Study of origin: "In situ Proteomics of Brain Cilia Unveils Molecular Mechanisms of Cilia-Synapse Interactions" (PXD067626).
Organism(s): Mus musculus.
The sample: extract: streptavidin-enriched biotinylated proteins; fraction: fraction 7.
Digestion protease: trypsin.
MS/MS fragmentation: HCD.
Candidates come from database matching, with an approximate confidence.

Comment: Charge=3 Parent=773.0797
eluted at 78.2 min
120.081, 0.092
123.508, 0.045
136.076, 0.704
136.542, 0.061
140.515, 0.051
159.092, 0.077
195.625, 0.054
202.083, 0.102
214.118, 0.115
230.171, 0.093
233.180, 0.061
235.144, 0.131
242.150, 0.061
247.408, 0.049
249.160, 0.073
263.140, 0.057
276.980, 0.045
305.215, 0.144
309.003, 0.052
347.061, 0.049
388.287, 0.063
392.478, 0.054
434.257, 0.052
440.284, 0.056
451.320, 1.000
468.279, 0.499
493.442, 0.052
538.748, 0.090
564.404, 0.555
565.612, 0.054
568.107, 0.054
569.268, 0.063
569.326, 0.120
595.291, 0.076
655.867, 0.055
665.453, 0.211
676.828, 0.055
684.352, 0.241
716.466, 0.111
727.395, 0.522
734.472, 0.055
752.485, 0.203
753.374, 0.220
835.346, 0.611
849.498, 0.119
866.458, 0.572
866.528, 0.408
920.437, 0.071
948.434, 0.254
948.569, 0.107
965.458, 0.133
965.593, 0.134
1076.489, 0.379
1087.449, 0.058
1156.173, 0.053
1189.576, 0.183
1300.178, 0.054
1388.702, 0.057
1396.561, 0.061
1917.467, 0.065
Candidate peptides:
1) [+304.2071]-YTDC[+47.9847]LQLYVNSTLK[+304.2071] [fairly high]
Molecular formula: C90[13C]14H167N19[15N]4O33S; Mass error: +0.2 ppm; Protein: Reticulon-1 (Rtn1, Q8K0T0); Protein positions: 679-692; Observed mass: 2316.217 Da
Fragment ions: 136.076 [immonium Y] | 202.083 [int NS] | 214.118 [int VN] | 235.144 [int YV-28] | 242.150 [int LQ] | 263.140 [int YV] | 305.215 [cleaved tag] | 440.284 [a1] | 451.320 [y1] | 468.279 [b1] | 564.404 [y2] | 569.326 [b2] | 665.453 [y3] | 684.352 [b3] | 734.472 [y4-18] | 752.485 [y4] | 835.346 [b4] | 849.498 [y5-17] | 866.528 [y5] | 920.437 [a5] | 948.434 [b5] | 948.569 [y6-17] | 965.593 [y6] | 1076.489 [b6] | 1189.576 [b7]